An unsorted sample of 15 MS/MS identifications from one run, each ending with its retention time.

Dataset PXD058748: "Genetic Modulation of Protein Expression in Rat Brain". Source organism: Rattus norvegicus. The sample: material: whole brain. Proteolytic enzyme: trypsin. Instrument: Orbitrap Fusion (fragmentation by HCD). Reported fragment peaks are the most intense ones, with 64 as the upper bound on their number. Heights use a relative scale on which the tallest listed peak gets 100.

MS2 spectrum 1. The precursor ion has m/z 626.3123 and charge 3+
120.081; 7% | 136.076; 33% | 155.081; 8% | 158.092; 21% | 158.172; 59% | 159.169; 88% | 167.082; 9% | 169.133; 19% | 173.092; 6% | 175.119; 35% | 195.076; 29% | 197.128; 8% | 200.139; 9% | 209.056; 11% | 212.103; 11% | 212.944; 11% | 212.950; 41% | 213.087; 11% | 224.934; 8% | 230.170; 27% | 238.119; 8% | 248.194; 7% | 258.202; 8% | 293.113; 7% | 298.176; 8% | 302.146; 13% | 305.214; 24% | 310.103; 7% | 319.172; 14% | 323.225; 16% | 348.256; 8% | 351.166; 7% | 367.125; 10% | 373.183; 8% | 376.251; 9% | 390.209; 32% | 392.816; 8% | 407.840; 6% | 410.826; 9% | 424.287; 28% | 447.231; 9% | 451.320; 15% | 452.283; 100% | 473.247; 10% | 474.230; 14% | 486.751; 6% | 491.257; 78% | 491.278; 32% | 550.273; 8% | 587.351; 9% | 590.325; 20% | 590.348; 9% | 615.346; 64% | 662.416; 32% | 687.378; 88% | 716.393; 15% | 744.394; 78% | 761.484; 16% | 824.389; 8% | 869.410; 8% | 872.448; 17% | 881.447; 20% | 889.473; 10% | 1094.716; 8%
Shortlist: {"[+304.2071]-FYEQM[+15.9949]NGPVTAGSR": 0.99}
Labelled peaks:
mz,ion
175.119,y1
319.172,y3
390.209,y4
491.257,y5
590.325,y6
687.378,y7
452.283,b1
615.346,b2
744.394,b3
872.448,b4
158.092,y1-NH3
302.146,y3-NH3
373.183,y4-NH3
473.247,y5-H2O
474.230,y5-NH3
424.287,a1
587.351,a2
716.393,a3
155.081,int(GP)
169.133,int(PV-CO)
173.092,int(TA)
197.128,int(PV)
293.113,int(YE)
298.176,int(PVT)
120.081,imm(F)
136.076,imm(Y)
305.214,whole tag
RT (min): 20.7

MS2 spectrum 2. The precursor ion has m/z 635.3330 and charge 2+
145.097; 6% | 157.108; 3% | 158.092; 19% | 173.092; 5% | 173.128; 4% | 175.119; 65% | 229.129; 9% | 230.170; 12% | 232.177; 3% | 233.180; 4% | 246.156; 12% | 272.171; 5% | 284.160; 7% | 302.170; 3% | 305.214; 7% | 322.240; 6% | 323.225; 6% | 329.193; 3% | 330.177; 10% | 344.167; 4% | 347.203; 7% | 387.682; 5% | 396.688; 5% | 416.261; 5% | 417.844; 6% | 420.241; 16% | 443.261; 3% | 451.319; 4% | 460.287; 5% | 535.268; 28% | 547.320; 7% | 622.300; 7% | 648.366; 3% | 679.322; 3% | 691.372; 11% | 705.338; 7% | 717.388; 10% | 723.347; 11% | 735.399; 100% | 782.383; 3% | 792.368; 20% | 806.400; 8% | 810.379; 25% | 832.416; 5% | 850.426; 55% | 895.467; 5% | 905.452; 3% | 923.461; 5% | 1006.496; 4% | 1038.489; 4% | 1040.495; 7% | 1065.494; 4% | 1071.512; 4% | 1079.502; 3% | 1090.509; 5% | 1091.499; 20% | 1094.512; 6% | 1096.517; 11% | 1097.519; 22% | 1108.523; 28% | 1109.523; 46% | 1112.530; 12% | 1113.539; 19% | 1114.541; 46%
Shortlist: {"[+304.2071]-DDSTSLTAR": 0.99}
Labelled peaks:
mz,ion
175.119,y1
246.156,y2
347.203,y3
460.287,y4
547.320,y5
648.366,y6
735.399,y7
850.426,y8
420.241,b1
535.268,b2
622.300,b3
723.347,b4
810.379,b5
923.461,b6
157.108,y1-H2O
158.092,y1-NH3
229.129,y2-NH3
329.193,y3-H2O
330.177,y3-NH3
443.261,y4-NH3
717.388,y7-H2O
832.416,y8-H2O
705.338,b4-H2O
792.368,b5-H2O
905.452,b6-H2O
1006.496,b7-H2O
782.383,a5
895.467,a6
145.097,int(TA-CO)
173.092,int(TA)
284.160,int(TSL-H2O)
302.170,int(TSL)
305.214,whole tag
RT (min): 12.4

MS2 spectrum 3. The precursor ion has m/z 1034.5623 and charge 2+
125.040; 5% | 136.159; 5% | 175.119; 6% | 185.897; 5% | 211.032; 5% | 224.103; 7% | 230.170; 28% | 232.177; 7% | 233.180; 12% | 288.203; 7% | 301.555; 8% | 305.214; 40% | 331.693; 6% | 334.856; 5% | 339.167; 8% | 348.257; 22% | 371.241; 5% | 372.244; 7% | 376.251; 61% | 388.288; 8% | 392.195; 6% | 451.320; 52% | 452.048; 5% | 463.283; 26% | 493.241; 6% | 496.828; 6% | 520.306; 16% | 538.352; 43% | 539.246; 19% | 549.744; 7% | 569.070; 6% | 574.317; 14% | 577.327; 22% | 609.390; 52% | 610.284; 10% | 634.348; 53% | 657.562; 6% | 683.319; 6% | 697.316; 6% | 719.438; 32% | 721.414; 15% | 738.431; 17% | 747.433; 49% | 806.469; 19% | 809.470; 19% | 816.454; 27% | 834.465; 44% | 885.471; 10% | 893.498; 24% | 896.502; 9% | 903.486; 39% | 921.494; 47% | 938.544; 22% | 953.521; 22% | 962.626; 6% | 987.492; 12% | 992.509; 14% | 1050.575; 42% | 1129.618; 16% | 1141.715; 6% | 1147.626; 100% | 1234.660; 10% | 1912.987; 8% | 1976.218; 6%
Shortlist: {"[+304.2071]-ASGGGLSSPPGSAEASK[+304.2071]": 0.99}
Labelled peaks:
mz,ion
451.320,y1
538.352,y2
609.390,y3
738.431,y4
809.470,y5
896.502,y6
953.521,y7
1050.575,y8
1147.626,y9
574.317,y9++
1234.660,y10
376.251,b1
463.283,b2
520.306,b3
577.327,b4
634.348,b5
747.433,b6
834.465,b7
921.494,b8
1129.618,y9-H2O
816.454,b7-H2O
903.486,b8-H2O
348.257,a1
719.438,a6
806.469,a7
893.498,a8
339.167,int(SPPG)
539.246,int(PPGSAE)
305.214,whole tag
RT (min): 26.8

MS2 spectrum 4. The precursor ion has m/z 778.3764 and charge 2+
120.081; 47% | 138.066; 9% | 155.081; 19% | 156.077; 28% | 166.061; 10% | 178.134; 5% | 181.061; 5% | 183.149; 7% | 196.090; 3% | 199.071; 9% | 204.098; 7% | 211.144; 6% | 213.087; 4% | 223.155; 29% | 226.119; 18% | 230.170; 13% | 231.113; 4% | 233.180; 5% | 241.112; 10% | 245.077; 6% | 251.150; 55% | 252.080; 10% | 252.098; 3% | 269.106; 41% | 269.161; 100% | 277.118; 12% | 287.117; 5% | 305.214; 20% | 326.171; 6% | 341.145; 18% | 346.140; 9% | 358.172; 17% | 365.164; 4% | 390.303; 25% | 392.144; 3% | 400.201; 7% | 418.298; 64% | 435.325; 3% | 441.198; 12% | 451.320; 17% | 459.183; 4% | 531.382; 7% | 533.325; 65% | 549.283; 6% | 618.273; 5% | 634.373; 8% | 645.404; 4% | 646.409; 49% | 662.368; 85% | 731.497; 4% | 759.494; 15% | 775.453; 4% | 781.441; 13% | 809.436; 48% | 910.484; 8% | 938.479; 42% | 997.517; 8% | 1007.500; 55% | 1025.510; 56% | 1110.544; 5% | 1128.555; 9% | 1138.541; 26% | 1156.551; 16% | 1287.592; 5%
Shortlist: {"[+304.2071]-IDEFESMMHL": 0.99}
Labelled peaks:
mz,ion
269.161,y2
400.201,y3
618.273,y5
418.298,b1
533.325,b2
662.368,b3
809.436,b4
938.479,b5
1025.510,b6
1156.551,b7
1287.592,b8
251.150,y2-H2O
1007.500,b6-H2O
1138.541,b7-H2O
390.303,a1
634.373,a3
781.441,a4
910.484,a5
997.517,a6
1128.555,a7
241.112,int(MH-CO)
245.077,int(DE)
269.106,int(MH)
277.118,int(EF)
392.144,int(DEF)
120.081,imm(F)
305.214,whole tag
RT (min): 83.8

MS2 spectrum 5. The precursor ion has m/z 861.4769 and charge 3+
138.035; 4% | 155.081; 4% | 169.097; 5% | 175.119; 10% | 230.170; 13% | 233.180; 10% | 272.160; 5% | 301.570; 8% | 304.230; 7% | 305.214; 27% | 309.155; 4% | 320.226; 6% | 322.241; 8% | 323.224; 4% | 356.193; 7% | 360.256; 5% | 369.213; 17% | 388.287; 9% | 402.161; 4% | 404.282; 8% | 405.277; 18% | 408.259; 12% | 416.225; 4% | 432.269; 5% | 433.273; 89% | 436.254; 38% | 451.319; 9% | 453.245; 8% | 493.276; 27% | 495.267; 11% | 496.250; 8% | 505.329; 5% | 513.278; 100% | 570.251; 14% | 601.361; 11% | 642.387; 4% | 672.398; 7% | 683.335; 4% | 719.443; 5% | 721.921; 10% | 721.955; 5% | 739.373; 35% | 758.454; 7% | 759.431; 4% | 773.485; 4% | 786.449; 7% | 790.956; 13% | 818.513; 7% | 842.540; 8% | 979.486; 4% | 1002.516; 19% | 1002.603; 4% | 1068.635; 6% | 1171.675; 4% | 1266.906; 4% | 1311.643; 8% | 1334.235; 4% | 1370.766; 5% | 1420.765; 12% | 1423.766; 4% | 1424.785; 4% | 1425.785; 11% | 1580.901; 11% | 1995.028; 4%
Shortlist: {"[+304.2071]-QPAASQDPLAQK[+304.2071]PEPPGSR": 0.99}
Labelled peaks:
mz,ion
175.119,y1
416.225,y4
513.278,y5
739.373,y7
1171.675,y8
1370.766,y10
1580.901,y12
790.956,y12++
433.273,b1
601.361,b3
672.398,b4
759.431,b5
1002.516,b7
495.267,y5-H2O
496.250,y5-NH3
405.277,a1
155.081,int(PG)
169.097,int(PA)
402.161,int(ASQD)
570.251,int(PAASQD)
842.540,int(PLAQK[+304.2071])
305.214,whole tag
RT (min): 35.1

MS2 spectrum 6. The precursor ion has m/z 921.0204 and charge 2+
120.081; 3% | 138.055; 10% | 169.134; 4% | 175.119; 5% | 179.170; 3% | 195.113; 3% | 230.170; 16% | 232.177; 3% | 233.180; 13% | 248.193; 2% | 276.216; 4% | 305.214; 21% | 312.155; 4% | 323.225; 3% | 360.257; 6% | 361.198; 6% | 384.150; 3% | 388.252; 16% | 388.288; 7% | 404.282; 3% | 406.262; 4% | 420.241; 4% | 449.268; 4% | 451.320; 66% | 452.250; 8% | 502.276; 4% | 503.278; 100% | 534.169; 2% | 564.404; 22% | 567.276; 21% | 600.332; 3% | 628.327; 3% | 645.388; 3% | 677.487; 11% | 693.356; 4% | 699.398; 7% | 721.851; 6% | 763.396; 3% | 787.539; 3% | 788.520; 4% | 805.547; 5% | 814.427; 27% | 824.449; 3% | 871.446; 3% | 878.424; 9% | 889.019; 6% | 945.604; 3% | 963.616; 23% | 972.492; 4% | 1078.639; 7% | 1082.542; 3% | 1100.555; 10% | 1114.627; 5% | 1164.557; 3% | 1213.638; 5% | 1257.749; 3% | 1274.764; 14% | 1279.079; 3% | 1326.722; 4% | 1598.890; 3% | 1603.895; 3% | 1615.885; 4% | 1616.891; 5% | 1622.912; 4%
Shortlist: {"[+304.2071]-M[+15.9949]DPVDGTQLLK[+304.2071]": 0.99}
Labelled peaks:
mz,ion
451.320,y1
564.404,y2
677.487,y3
805.547,y4
963.616,y6
1078.639,y7
1274.764,y9
452.250,b1
567.276,b2
763.396,b4
878.424,b5
1164.557,b8
787.539,y4-H2O
788.520,y4-NH3
945.604,y6-H2O
503.278,b2-CH4SO
600.332,b3-CH4SO
699.398,b4-CH4SO
814.427,b5-CH4SO
871.446,b6-CH4SO
972.492,b7-CH4SO
1100.555,b8-CH4SO
1213.638,b9-CH4SO
1326.722,b10-CH4SO
889.019,precursor-CH4SO++
312.155,int(DPV)
305.214,whole tag
RT (min): 52.6

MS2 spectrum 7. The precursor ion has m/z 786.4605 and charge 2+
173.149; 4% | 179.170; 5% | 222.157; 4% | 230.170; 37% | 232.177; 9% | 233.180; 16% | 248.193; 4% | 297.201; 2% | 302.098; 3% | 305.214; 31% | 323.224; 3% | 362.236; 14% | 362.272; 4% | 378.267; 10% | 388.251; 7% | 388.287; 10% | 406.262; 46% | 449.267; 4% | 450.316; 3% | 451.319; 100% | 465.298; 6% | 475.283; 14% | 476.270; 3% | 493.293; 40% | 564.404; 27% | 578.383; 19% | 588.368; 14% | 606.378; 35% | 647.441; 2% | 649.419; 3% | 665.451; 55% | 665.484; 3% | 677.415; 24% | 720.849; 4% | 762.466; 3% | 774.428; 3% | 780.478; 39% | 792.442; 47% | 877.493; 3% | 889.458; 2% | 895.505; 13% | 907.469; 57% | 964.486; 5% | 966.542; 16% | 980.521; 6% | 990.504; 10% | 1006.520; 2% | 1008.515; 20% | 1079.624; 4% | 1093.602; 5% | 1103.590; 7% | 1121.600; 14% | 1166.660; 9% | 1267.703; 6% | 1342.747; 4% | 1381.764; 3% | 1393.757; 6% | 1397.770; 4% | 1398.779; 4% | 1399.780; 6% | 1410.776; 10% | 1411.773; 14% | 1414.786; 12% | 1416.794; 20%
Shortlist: {"[+304.2071]-TSLADDTLK[+304.2071]": 0.99}
Labelled peaks:
mz,ion
451.319,y1
564.404,y2
665.451,y3
780.478,y4
895.505,y5
966.542,y6
1079.624,y7
1166.660,y8
406.262,b1
493.293,b2
606.378,b3
677.415,b4
792.442,b5
907.469,b6
1008.515,b7
1121.600,b8
647.441,y3-H2O
762.466,y4-H2O
877.493,y5-H2O
475.283,b2-H2O
588.368,b3-H2O
774.428,b5-H2O
889.458,b6-H2O
990.504,b7-H2O
1103.590,b8-H2O
378.267,a1
465.298,a2
578.383,a3
649.419,a4
980.521,a7
1093.602,a8
302.098,int(ADD)
305.214,whole tag
RT (min): 41.8

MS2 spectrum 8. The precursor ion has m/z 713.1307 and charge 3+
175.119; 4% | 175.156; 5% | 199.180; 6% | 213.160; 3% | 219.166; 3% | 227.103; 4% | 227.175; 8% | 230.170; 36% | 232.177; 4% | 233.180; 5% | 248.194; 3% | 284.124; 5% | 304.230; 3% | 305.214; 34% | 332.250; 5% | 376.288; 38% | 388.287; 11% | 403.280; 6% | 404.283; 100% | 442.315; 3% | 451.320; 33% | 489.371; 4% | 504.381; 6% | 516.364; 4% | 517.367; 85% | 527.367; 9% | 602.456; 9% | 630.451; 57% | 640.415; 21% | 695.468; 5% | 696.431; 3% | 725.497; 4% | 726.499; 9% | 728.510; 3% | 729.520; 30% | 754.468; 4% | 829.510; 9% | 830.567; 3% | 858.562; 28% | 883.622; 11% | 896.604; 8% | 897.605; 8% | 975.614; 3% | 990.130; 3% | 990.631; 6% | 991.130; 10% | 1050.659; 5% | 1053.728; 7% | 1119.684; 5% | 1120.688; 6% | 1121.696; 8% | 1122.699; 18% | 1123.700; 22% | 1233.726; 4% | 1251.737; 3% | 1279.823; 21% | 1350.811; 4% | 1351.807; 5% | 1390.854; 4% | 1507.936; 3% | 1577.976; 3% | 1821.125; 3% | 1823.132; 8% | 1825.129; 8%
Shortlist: {"[+304.2071]-VLIVEPEGIK[+304.2071]K[+304.2071]": 0.99}
Labelled peaks:
mz,ion
451.320,y1
883.622,y2
442.315,y2++
1053.728,y4
527.367,y4++
1279.823,y6
640.415,y6++
1507.936,y8
754.468,y8++
404.283,b1
517.367,b2
630.451,b3
729.520,b4
858.562,b5
1390.854,y7-H2O
376.288,a1
489.371,a2
602.456,a3
830.567,a5
199.180,int(LI-CO)
213.160,int(IV)
227.103,int(EP)
227.175,int(LI)
284.124,int(PEG)
829.510,int(PEGIK[+304.2071])
305.214,whole tag
RT (min): 61.7

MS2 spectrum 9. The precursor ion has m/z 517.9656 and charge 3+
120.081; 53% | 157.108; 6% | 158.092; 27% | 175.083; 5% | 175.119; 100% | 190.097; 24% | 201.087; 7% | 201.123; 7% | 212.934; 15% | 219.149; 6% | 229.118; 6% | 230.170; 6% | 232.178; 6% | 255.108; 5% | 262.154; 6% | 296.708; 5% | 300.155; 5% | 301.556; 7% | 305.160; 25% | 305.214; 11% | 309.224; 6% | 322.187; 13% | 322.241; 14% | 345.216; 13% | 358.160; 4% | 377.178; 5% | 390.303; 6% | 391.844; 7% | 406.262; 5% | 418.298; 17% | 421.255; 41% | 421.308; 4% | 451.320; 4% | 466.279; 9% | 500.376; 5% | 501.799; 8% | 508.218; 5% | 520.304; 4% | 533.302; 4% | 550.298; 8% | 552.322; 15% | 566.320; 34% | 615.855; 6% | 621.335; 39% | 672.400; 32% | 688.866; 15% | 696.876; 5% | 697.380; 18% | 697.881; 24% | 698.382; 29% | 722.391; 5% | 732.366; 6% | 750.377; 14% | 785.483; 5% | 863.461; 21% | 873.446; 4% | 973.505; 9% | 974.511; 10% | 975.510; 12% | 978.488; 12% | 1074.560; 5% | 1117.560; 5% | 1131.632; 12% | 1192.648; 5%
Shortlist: {"[+304.2071]-IRDLEAEVFR": 0.99}
Labelled peaks:
mz,ion
175.119,y1
322.187,y2
421.255,y3
550.298,y4
621.335,y5
750.377,y6
863.461,y7
978.488,y8
418.298,b1
345.216,b3++
466.279,b5++
501.799,b6++
1131.632,b7
566.320,b7++
615.855,b8++
157.108,y1-H2O
158.092,y1-NH3
305.160,y2-NH3
732.366,y6-H2O
1117.560,y9-NH3
672.400,b3-NH3
785.483,b4-NH3
390.303,a1
201.087,int(EA)
201.123,int(DL-CO)
229.118,int(DL)
300.155,int(AEV)
358.160,int(DLE)
120.081,imm(F)
305.214,whole tag
RT (min): 62.0

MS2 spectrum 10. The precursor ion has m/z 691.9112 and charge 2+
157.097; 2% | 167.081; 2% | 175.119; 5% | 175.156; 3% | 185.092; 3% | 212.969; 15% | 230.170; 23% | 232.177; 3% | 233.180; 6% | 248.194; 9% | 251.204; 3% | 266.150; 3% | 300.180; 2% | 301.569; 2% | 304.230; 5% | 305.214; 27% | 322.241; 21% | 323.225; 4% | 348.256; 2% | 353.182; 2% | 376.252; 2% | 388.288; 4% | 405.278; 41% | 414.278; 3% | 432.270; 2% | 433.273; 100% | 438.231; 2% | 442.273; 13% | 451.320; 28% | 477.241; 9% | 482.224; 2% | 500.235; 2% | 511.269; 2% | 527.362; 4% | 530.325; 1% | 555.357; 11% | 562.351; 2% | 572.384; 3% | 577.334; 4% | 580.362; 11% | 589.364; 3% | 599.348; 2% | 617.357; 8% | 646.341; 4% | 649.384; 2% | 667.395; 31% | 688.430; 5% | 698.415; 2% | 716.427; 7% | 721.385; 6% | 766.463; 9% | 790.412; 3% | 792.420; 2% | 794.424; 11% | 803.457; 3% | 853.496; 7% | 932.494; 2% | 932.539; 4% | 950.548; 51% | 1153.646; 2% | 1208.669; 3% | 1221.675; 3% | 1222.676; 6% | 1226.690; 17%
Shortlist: {"[+304.2071]-QPSVSEK[+304.2071]": 0.99}
Labelled peaks:
mz,ion
451.320,y1
580.362,y2
667.395,y3
766.463,y4
853.496,y5
950.548,y6
433.273,b1
530.325,b2
617.357,b3
716.427,b4
803.457,b5
932.494,b6
562.351,y2-H2O
649.384,y3-H2O
932.539,y6-H2O
599.348,b3-H2O
698.415,b4-H2O
405.278,a1
589.364,a3
688.430,a4
157.097,int(PS-CO)
167.081,int(PS-H2O)
185.092,int(PS)
500.235,int(PSVSE)
305.214,whole tag
RT (min): 16.0

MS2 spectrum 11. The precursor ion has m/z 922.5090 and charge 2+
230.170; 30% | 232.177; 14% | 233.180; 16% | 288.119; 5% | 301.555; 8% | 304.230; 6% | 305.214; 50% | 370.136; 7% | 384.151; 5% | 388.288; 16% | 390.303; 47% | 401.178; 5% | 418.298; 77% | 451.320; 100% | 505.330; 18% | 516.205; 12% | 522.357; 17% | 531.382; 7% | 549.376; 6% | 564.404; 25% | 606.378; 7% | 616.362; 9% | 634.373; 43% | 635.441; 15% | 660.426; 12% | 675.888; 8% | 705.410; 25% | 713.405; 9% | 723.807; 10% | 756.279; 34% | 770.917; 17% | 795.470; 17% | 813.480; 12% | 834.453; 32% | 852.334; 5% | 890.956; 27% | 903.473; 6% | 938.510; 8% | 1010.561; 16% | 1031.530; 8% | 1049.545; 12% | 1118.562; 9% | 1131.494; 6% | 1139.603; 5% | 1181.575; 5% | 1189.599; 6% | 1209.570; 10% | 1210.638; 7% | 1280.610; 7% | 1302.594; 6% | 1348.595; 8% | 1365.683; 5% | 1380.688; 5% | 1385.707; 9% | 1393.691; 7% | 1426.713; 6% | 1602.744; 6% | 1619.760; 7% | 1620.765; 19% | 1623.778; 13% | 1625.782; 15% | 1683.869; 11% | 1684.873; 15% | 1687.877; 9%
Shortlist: {"[+304.2071]-LSEAESQC[+57.0215]ALK[+304.2071]": 0.99}
Labelled peaks:
mz,ion
451.320,y1
564.404,y2
635.441,y3
795.470,y4
1010.561,y6
1139.603,y7
1210.638,y8
1426.713,y10
418.298,b1
505.330,b2
634.373,b3
705.410,b4
834.453,b5
1049.545,b7
1209.570,b8
1280.610,b9
1393.691,b10
616.362,b3-H2O
903.473,b6-H2O
1031.530,b7-H2O
390.303,a1
606.378,a3
1181.575,a8
288.119,int(SEA)
305.214,whole tag
RT (min): 40.0

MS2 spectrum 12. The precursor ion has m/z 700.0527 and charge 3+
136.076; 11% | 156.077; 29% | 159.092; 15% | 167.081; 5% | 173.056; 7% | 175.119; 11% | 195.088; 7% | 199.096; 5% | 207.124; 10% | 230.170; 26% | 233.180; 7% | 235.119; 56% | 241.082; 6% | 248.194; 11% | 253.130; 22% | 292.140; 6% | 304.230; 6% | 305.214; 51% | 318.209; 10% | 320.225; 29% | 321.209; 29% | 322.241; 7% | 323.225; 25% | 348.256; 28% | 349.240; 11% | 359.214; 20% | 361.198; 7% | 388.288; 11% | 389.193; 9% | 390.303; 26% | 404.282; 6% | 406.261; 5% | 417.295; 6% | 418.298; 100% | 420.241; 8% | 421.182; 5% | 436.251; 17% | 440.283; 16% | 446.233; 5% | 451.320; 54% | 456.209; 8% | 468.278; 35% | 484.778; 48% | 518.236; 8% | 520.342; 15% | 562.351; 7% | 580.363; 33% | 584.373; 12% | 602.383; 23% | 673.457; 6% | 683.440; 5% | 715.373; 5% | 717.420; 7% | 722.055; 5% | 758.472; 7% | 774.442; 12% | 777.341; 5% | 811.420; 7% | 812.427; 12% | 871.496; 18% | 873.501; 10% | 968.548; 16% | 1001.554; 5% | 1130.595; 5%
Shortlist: {"[+304.2071]-LPSVGDQEPPGHEK[+304.2071]": 0.99}
Labelled peaks:
mz,ion
451.320,y1
580.363,y2
717.420,y3
359.214,y3++
774.442,y4
871.496,y5
436.251,y5++
968.548,y6
484.778,y6++
418.298,b1
602.383,b3
758.472,b5
873.501,b6
1001.554,b7
1130.595,b8
562.351,y2-H2O
584.373,b3-H2O
683.440,b4-H2O
390.303,a1
173.056,int(GD)
195.088,int(GH)
292.140,int(PGH)
389.193,int(PPGH)
421.182,int(PGHE)
456.209,int(PSVGD)
518.236,int(PPGHE)
305.214,whole tag
RT (min): 35.1

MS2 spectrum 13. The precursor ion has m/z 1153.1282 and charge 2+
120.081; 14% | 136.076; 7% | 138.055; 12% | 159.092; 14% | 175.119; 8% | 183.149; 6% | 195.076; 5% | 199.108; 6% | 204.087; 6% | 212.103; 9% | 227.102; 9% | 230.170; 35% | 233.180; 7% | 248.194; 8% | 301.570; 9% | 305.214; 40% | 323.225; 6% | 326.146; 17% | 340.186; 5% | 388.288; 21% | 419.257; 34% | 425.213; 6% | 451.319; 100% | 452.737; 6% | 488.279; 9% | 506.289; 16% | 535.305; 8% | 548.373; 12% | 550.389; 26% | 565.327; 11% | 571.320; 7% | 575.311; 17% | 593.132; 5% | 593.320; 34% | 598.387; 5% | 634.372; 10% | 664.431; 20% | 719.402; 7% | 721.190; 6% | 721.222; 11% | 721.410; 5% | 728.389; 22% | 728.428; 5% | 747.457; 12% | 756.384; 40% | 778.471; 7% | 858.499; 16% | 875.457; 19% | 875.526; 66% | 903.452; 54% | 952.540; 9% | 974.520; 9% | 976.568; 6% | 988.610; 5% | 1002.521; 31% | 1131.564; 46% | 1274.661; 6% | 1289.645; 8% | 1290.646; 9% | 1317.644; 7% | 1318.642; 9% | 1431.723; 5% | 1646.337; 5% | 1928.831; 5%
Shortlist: {"[+304.2071]-NSSYFVEWIPNNVK[+304.2071]": 0.99}
Labelled peaks:
mz,ion
451.319,y1
550.389,y2
664.431,y3
778.471,y4
875.526,y5
988.610,y6
419.257,b1
506.289,b2
593.320,b3
756.384,b4
903.452,b5
1002.521,b6
1131.564,b7
1317.644,b8
858.499,y5-NH3
488.279,b2-H2O
575.311,b3-H2O
565.327,a3
728.389,a4
875.457,a5
974.520,a6
1289.645,a8
212.103,int(PN)
326.146,int(PNN)
425.213,int(PNNV)
120.081,imm(F)
136.076,imm(Y)
159.092,imm(W)
305.214,whole tag
1290.646,a8 isotope
1318.642,b8 isotope
RT (min): 79.5

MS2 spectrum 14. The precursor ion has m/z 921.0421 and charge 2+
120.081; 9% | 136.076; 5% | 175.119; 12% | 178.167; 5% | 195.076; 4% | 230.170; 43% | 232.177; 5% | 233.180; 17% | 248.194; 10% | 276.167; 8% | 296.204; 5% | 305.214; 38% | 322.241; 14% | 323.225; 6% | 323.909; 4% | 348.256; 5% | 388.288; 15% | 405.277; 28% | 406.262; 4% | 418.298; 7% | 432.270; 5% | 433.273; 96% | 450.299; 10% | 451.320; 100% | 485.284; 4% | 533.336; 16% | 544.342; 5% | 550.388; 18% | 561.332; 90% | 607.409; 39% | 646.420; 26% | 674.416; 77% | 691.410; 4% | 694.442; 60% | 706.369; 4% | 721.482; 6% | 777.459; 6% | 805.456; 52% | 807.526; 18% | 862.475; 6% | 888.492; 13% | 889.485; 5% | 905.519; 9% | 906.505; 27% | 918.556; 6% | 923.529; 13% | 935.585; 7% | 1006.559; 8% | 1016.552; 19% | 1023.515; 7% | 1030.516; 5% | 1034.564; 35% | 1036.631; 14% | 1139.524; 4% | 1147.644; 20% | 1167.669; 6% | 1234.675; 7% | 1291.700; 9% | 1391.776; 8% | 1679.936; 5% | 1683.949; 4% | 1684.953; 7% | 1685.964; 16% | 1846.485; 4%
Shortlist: {"[+304.2071]-QQLMTQISGVK[+304.2071]": 0.99}
Labelled peaks:
mz,ion
451.320,y1
550.388,y2
607.409,y3
694.442,y4
807.526,y5
935.585,y6
1036.631,y7
1167.669,y8
433.273,b1
561.332,b2
674.416,b3
805.456,b4
906.505,b5
1034.564,b6
1147.644,b7
1234.675,b8
1291.700,b9
918.556,y6-NH3
1391.776,y10-NH3
888.492,b5-H2O
889.485,b5-NH3
1016.552,b6-H2O
405.277,a1
533.336,a2
646.420,a3
777.459,a4
305.214,whole tag
RT (min): 56.3

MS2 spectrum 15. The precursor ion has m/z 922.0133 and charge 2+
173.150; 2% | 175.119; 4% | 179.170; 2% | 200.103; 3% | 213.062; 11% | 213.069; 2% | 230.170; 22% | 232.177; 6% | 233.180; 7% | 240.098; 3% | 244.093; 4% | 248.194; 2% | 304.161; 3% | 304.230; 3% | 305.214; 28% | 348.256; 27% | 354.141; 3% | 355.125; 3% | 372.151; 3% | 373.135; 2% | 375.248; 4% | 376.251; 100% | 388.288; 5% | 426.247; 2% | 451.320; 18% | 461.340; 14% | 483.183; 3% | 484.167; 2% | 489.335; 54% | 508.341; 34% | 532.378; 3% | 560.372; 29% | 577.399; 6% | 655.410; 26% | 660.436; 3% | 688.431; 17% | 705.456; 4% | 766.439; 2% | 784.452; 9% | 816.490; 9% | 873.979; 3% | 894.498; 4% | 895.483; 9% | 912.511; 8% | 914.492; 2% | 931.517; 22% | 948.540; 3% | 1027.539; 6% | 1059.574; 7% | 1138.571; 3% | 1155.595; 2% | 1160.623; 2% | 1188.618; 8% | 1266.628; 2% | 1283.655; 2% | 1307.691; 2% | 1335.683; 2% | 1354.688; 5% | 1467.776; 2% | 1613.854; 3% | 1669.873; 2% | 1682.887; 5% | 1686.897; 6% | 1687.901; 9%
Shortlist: {"[+304.2071]-AIAQQDQEFGK[+304.2071]": 0.99}
Labelled peaks:
mz,ion
451.320,y1
508.341,y2
655.410,y3
784.452,y4
912.511,y5
1027.539,y6
1155.595,y7
1283.655,y8
1354.688,y9
1467.776,y10
376.251,b1
489.335,b2
560.372,b3
688.431,b4
816.490,b5
931.517,b6
1059.574,b7
1188.618,b8
1335.683,b9
766.439,y4-H2O
894.498,y5-H2O
895.483,y5-NH3
1138.571,y7-NH3
1266.628,y8-NH3
914.492,b6-NH3
348.256,a1
461.340,a2
532.378,a3
660.436,a4
1160.623,a8
1307.691,a9
200.103,int(AQ)
244.093,int(QD)
355.125,int(DQE-H2O)
372.151,int(QQD)
373.135,int(DQE)
305.214,whole tag
RT (min): 37.0